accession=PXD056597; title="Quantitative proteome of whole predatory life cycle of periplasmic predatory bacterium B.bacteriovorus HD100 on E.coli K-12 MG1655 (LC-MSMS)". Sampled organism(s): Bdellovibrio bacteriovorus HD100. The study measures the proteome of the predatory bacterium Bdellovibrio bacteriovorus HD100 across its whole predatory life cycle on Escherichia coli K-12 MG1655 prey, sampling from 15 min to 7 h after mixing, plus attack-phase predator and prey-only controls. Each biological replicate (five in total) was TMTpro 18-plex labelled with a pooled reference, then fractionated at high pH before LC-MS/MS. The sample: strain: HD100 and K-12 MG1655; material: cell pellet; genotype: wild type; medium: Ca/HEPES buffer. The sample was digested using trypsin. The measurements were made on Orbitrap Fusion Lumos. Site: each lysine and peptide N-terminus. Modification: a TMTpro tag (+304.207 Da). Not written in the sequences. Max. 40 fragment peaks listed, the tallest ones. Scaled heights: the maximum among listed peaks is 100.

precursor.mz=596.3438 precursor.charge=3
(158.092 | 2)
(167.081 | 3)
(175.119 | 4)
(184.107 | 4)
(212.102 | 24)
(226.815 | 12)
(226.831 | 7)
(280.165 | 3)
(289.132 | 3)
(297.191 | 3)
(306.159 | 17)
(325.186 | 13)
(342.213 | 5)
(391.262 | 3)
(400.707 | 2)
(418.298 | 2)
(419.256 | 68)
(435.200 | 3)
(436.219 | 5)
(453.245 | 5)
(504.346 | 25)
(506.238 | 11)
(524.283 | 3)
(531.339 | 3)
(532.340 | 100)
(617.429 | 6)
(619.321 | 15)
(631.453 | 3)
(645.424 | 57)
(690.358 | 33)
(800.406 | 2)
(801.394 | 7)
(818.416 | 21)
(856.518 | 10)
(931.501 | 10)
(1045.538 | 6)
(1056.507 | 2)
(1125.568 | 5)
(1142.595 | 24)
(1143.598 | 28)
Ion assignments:
b2 532.340
b1 419.256
b3 645.424
y6 690.358
y10 13C 1143.598
a2 504.346
y10 1142.595
int PN 212.102
y7 818.416
y2 306.159
y5 619.321
int IPN 325.186
y4 506.238
b5 856.518
y8 931.501
y7-17 801.394
a3 617.429
y9 1045.538
int PNLQ 453.245
y10-17 1125.568
y1 175.119
int PN-28 184.107
a1 391.262
int PNLQA 524.283
y3 435.200
y2-17 289.132
y7-18 800.406
y7-18^2+ 400.707
y1-17 158.092
First choice: NIIPNLQALAEMR (prob. 99%)
Precursor mass error: -0.0 ppm; Explained intensity: 92%; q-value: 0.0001; Source protein: Chemotaxis protein (B9G79_11460, A0A1Z3N9I8); Protein's organism: Bdellovibrio bacteriovorus; Measured neutral mass: 1786.010 Da; Residues the ladder does not order: none